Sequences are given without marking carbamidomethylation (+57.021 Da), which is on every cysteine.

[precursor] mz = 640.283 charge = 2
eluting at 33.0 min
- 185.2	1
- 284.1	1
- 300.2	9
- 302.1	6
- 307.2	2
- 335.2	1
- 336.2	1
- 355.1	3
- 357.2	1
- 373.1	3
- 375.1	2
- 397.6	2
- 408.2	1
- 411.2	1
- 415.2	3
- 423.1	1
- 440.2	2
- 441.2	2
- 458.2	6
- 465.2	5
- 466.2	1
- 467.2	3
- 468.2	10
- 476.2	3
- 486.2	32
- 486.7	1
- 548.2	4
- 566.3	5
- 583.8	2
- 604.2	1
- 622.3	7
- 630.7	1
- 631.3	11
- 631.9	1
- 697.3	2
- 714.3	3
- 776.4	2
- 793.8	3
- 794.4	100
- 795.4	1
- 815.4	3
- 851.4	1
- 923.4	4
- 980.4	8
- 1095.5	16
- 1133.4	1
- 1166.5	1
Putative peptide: LADGEPMTGTCK
Estimated confidence: 99%
Modified residues: only the fixed ones | Chemical formula: C51H86N14O20S2 | Theoretical neutral mass: 1278.5584 Da | Source protein: CSD domain-containing protein (AB1Y20_012360, A0AB34IQR9) | Position in protein: 84-95 | Observed mass: 1278.551 Da | Termini: one end was not made by the enzyme
Peak assignments: 794.4 [y7] | 486.2 [b5] | 1095.5 [y10] | 631.3 [prec-H2O(2+)] | 468.2 [b5-H2O] | 300.2 [b3] | 980.4 [y9] | 458.2 [a5] | 465.2 [y4] | 566.3 [y5] | 923.4 [y8] | 815.4 [b8] | 714.3 [b7] | 397.6 [y7(2+)] | 795.4 [y7 isotope] | 466.2 [y4 isotope] | 408.2 [y3]

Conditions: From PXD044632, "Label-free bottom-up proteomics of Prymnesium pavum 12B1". The material is from Prymnesium parvum. Peptides were produced with trypsin as the protease. Precursors were fragmented using CID; instrument: Orbitrap Fusion. Fragment m/z values are accurate only to about 0.5.